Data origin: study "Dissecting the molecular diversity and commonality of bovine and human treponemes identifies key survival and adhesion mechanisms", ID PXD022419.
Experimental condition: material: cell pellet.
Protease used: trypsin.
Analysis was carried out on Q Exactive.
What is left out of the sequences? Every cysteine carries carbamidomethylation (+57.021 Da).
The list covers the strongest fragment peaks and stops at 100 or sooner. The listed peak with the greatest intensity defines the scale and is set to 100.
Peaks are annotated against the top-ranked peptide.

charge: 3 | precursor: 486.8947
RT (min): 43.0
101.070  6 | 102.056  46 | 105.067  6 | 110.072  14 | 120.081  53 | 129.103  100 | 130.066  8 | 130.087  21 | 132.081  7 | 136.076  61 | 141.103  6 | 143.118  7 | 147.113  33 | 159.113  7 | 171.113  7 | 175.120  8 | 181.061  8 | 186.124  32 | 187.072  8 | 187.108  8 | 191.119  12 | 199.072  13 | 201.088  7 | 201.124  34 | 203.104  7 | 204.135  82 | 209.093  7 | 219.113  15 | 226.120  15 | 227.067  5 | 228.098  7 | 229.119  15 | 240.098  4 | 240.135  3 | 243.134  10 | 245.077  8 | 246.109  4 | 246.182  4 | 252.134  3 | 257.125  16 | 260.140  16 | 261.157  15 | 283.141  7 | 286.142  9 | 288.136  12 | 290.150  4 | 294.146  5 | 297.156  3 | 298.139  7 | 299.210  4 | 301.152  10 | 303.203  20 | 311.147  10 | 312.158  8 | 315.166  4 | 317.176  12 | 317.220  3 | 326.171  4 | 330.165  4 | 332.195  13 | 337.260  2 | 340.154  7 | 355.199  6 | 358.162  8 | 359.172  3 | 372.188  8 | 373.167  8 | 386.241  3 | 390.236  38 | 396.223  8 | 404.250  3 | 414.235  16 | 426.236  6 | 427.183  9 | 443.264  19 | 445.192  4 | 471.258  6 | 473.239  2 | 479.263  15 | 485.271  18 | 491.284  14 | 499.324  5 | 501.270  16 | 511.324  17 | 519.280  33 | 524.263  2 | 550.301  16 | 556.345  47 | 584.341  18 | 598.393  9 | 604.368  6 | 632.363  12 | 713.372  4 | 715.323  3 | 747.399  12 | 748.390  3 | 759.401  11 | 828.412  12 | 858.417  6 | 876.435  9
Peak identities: 147.113 [y1 +K], 261.157 [y2 +N], 332.195 [y3 +A], 479.263 [y4 +F], 240.135 [y4^2+], 550.301 [y5 +A], 288.136 [b2 +TW], 359.172 [b3 +A], 129.103 [y1-18], 130.087 [y1-17], 315.166 [y3-17], 260.140 [a2], 290.150 [int AFA], 102.056 [imm. E], 120.081 [imm. F], 136.076 [imm. Y]
Best match: TWAESNGYAFANK (confident, 99%)
Intensity explained: 31%; Bond coverage: 7 of 12; Source protein: BIG2 domain-containing protein (HMPREF9195_01118, A0AA87TEW6); Measured neutral mass: 1457.662 Da
Further peaks fit a co-eluting peptide: LGKDAVEDLESVGK (3+, m/z 487.26): 171.113 [b2], 204.135 [y2], 299.210 [b3], 303.203 [y3], 390.236 [y4], 414.235 [b4], 485.271 [b5], 519.280 [y5], 584.341 [b6], 632.363 [y6], 828.412 [b8], 876.435 [y8]